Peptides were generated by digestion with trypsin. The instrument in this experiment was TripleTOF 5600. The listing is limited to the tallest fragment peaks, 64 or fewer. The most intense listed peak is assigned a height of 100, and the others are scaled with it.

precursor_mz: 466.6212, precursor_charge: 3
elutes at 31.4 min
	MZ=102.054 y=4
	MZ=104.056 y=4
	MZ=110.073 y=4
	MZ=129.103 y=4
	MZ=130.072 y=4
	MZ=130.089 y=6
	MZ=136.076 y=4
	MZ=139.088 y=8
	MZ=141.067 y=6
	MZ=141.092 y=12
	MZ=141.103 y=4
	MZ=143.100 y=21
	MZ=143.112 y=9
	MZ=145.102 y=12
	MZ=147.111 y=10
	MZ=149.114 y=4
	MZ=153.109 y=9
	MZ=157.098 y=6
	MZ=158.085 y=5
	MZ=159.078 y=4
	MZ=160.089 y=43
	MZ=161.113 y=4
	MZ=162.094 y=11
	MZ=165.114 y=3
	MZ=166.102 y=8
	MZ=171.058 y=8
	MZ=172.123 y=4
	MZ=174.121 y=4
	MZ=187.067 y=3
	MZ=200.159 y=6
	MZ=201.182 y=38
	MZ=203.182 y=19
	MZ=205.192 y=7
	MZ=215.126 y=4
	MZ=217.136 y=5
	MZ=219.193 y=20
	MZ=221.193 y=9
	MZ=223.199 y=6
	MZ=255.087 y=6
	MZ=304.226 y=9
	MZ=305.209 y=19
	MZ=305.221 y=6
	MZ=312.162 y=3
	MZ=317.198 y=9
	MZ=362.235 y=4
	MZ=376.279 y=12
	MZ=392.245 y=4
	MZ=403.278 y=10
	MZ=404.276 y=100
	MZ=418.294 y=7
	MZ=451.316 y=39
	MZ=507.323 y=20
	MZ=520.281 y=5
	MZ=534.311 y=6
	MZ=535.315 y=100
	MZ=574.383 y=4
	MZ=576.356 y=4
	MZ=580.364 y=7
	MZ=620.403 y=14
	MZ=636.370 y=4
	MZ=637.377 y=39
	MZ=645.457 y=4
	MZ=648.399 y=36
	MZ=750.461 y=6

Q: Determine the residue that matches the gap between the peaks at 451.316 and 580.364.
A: The separation is 129.048, consistent with glutamate (E) at residue mass 129.043.

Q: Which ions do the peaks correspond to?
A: 102.054 imm. E | 305.209 cleaved tag | 376.279 a1 | 404.276 b1 | 451.316 y1 | 507.323 a2 | 535.315 b2 | 580.364 y2 | 620.403 a3 | 637.377 y3 | 648.399 b3 | 750.461 y4

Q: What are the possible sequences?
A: [+304.2054]-VMLIGEK[+304.2054], 0.99

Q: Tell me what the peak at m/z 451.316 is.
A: The ion y1 gives the peak at m/z 451.316; it corresponds to the last residue (K), charge 1+.

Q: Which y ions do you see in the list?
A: y1, y2, y3 and y4.

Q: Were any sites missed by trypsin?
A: None present.

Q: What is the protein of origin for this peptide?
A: BAG family molecular chaperone regulator 1 (Bag1, Q60739), residues 225 to 231.